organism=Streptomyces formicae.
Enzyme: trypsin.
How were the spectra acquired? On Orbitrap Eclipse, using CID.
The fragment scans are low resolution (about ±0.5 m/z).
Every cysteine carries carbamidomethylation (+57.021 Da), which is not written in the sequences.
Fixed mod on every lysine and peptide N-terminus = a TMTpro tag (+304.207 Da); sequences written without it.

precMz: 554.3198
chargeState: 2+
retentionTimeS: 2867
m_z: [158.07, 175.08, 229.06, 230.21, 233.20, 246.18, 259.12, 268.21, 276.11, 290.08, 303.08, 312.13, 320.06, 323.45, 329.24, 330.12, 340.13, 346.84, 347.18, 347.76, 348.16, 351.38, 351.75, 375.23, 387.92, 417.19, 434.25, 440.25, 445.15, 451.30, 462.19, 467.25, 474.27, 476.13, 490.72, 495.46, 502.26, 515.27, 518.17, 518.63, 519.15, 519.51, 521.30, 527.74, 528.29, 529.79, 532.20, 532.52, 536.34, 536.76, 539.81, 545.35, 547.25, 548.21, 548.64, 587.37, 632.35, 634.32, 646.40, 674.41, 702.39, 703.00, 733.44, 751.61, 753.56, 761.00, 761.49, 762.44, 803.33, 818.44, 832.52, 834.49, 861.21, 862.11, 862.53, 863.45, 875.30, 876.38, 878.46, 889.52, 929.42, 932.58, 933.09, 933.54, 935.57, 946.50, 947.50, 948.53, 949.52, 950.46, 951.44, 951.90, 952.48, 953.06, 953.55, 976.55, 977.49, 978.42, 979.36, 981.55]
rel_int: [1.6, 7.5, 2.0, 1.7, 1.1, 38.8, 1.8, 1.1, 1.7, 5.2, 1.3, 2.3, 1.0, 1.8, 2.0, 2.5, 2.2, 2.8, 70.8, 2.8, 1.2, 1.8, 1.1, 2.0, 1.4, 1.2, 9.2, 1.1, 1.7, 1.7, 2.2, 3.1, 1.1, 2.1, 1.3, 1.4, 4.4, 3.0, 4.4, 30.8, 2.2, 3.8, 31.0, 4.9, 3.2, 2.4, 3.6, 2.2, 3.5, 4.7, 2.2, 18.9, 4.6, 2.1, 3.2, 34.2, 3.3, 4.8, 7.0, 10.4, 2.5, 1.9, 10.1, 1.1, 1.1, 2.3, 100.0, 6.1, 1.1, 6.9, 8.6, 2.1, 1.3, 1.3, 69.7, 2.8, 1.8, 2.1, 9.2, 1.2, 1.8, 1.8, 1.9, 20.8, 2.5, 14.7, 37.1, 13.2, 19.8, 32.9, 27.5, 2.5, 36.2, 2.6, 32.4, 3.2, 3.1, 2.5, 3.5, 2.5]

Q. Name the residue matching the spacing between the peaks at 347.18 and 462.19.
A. The gap equals 115.01 and corresponds to aspartate (D), which has a residue mass of 115.03.

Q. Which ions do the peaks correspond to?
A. 175.08 y1 +R, 347.18 y3 +AT, 462.19 y4 +D, 674.41 y6 +LV, 434.25 b1 +E, 547.25 b2 +L, 646.40 b3 +V, 761.49 b4 +D, 832.52 b5 +A, 933.54 b6 +T, 329.24 y3-H2O, 733.44 a4, 545.35 parent-H2O++, 548.21 b2 iso1, 762.44 b4 iso1

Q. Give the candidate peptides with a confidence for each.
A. ELVDATR
Confidence: confident

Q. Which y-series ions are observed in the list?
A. y1, y3, y4 and y6.

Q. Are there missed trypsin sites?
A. No missed cleavages.